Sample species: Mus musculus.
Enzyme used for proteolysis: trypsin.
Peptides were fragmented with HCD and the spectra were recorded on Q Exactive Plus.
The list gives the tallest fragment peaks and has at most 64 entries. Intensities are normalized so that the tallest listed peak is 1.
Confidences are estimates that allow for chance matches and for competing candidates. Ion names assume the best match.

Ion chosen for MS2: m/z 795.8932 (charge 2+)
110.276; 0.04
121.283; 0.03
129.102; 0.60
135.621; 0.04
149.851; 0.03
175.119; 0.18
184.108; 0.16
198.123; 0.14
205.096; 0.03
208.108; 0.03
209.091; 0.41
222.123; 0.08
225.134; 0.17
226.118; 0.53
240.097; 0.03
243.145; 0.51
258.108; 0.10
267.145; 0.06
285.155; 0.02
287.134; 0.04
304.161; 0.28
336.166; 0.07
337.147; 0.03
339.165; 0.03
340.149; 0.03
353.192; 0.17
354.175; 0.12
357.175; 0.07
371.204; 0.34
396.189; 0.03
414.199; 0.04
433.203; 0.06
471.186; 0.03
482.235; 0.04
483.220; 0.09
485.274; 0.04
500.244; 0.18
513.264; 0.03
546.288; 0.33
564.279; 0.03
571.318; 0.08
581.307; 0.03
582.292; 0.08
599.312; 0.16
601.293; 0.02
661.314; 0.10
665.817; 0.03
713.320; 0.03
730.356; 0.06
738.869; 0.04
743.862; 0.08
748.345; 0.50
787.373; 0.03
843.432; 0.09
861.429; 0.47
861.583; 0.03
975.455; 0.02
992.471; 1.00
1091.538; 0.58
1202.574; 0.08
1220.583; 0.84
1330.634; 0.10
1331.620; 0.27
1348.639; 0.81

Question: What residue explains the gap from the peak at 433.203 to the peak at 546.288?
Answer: Subtraction gives 113.085, which matches the residue mass of leucine or isoleucine (L/I) (113.084).

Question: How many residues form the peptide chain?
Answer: The peptide is 13 residues long.

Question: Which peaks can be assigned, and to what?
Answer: 175.119 -> y1; 304.161 -> y2; 433.203 -> y3; 546.288 -> y4; 661.314 -> y5; 748.345 -> y6; 861.429 -> y7; 992.471 -> y8; 1091.538 -> y9; 1220.583 -> y10; 1348.639 -> y11; 738.869 -> y12^2; 243.145 -> b2; 371.204 -> b3; 500.244 -> b4; 599.312 -> b5; 730.356 -> b6; 843.432 -> b7; 287.134 -> y2-NH3; 1202.574 -> y10-H2O; 1330.634 -> y11-H2O; 1331.620 -> y11-NH3; 665.817 -> y11-H2O^2; 225.134 -> b2-H2O; 226.118 -> b2-NH3; 353.192 -> b3-H2O; 354.175 -> b3-NH3; 482.235 -> b4-H2O; 483.220 -> b4-NH3; 581.307 -> b5-H2O; 582.292 -> b5-NH3; 713.320 -> b6-NH3; 571.318 -> a5; 787.373 -> prec-NH3^2; 240.097 -> internal-QE-H2O; 258.108 -> internal-QE; 339.165 -> internal-QEV-H2O; 357.175 -> internal-QEV; 485.274 -> internal-KQEV

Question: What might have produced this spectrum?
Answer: NKQEVMISDLEER 99%

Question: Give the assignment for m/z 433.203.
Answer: mz=433.203; ion=y3; description=the last 3 residues (EER), charge 1+

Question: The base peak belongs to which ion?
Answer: The ion y8 gives the peak at m/z 992.471; it corresponds to the last 8 residues (MISDLEER), charge 1+.

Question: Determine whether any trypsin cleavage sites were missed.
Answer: missed=1; after K2.